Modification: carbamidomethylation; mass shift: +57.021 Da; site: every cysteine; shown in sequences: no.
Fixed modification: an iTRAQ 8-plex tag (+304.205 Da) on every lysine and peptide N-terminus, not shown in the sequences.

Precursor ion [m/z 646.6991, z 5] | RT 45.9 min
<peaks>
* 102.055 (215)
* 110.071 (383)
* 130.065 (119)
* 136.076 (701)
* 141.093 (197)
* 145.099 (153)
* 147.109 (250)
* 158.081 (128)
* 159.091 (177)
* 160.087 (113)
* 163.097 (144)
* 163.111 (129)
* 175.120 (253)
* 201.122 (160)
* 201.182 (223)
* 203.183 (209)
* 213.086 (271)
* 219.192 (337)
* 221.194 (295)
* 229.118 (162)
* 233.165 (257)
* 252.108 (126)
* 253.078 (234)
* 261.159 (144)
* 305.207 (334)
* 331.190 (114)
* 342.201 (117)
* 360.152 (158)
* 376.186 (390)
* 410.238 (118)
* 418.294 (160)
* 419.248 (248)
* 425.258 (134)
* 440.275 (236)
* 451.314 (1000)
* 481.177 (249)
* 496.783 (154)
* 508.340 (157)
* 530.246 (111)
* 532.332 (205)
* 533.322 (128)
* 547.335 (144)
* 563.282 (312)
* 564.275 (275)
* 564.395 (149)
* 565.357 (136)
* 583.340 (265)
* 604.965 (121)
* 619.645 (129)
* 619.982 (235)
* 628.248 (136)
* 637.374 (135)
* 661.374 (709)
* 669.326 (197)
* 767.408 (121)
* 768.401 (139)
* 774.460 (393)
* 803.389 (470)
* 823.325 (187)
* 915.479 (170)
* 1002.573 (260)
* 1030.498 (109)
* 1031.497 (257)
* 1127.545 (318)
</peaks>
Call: HNNDFTYDQTNYDGLPDFVEDLHR 90%
Formula: C135[13C]7H201N38[15N]O48
Error: -3.1 ppm
Explained intensity: 23%
Order not fixed by the main ion series: H1-L15, E20-D21, L22-H23
Fragment matches: 175.120 y1, 425.258 y3, 669.326 y5, 768.401 y6, 915.479 y7, 1030.498 y8, 1127.545 y9, 564.275 y9++, 376.186 y6-NH3++, 360.152 internal PDF, 102.055 immonium E, 110.071 immonium H, 136.076 immonium Y

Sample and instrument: Species of origin: Penaeus vannamei. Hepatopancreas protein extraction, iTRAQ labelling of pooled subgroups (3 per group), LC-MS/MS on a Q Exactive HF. Experimental condition: material: hepatopancreas; treatment: white spot syndrome virus infection; time: 12 h post infection. Digestion: trypsin. Instrument used: Q Exactive HF.